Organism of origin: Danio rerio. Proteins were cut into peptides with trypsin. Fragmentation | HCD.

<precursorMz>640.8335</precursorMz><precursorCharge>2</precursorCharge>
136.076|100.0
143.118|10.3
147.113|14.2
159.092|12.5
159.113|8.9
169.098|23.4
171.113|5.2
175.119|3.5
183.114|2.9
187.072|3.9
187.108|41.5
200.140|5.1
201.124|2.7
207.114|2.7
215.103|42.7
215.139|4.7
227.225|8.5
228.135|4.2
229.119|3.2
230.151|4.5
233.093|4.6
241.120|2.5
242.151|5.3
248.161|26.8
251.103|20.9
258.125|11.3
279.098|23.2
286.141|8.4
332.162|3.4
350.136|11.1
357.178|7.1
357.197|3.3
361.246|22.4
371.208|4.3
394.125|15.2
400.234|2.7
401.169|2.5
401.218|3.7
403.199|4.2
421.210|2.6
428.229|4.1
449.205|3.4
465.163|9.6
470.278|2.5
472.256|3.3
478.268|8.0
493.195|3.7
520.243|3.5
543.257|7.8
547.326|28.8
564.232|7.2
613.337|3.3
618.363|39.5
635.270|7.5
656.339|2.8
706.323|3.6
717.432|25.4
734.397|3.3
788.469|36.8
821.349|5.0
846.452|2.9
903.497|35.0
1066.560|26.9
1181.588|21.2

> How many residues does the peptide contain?
Its length is 11 residues.

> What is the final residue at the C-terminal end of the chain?
That is lysine (K).

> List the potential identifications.
VDYN(deam)AVAWLTK
How sure: 99%
Other possibilities: none

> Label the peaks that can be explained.
y1 +K: 147.113
y2 +T: 248.161
y3 +L: 361.246
y4 +W: 547.326
y5 +A: 618.363
y6 +V: 717.432
y7 +A: 788.469
y8 +N(deam): 903.497
y9 +Y: 1066.560
y10 +D: 1181.588
b2 +VD: 215.103
b4 +YN(deam): 493.195
b5 +A: 564.232
y2-H2O: 230.151
a2: 187.108
AV-CO internal: 143.118
AV internal: 171.113
N(deam)A internal: 187.072
LT internal: 215.139
AVA internal: 242.151
DY-CO internal: 251.103
AW internal: 258.125
DY internal: 279.098
N(deam)AV internal: 286.141
YN(deam)A internal: 350.136
N(deam)AVA internal: 357.178
AWL internal: 371.208
DYN(deam) internal: 394.125
WLT internal: 401.218
AVAW internal: 428.229
YN(deam)AV internal: 449.205
DYN(deam)A internal: 465.163
VAWL internal: 470.278
AWLT internal: 472.256
Y immonium: 136.076
W immonium: 159.092

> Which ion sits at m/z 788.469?
Assignment for m/z 788.469: y7, i.e. the last 7 residues (AVAWLTK), charge 1+.

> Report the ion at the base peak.
Peak m/z 136.076 -> Y immonium: the immonium ion of tyrosine.